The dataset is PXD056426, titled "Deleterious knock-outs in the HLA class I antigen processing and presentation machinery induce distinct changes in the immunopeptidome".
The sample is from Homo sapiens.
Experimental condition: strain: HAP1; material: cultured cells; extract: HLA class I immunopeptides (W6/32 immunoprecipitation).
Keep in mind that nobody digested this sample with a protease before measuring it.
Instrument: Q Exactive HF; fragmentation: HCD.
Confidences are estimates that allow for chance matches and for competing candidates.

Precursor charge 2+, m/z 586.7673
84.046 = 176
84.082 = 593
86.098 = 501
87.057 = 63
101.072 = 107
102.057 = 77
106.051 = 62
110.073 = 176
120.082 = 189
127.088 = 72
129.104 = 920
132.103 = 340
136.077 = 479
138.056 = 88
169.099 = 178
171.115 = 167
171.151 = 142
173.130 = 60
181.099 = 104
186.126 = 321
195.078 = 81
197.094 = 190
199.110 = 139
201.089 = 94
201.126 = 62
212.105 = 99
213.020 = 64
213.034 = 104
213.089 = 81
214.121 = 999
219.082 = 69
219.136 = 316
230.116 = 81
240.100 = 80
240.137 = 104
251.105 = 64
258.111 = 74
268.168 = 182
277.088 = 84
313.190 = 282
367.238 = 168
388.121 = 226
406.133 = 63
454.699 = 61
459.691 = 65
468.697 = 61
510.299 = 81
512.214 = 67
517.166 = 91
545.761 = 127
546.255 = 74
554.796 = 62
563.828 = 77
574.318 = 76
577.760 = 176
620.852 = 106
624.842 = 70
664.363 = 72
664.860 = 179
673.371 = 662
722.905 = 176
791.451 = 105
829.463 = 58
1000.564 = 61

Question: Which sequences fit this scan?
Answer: QEM(ox)EEKYSL
Estimated confidence: very strong

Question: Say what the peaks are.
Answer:
84.05 → immonium E-H2O
84.08 → immonium K-NH3
86.10 → immonium L/I
101.07 → a1
102.06 → immonium E
132.10 → y1
136.08 → immonium Y
201.13 → y2-H2O
219.14 → y2
230.12 → a2
240.10 → b2-H2O
258.11 → b2
388.12 → b3-NH3
406.13 → int. EM(ox)E
468.70 → b7-H2O++
510.30 → y4
512.21 → b8-H2O++
517.17 → b4-NH3
577.76 → prec-H2O++

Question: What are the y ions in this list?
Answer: y1, y2 and y4.

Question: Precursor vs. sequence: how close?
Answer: Calculated m/z: 586.7606; error: +11.4 ppm.

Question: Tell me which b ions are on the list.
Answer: b2.

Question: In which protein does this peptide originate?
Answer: Glypican-4 (GPC4, O75487), residues 69 to 77.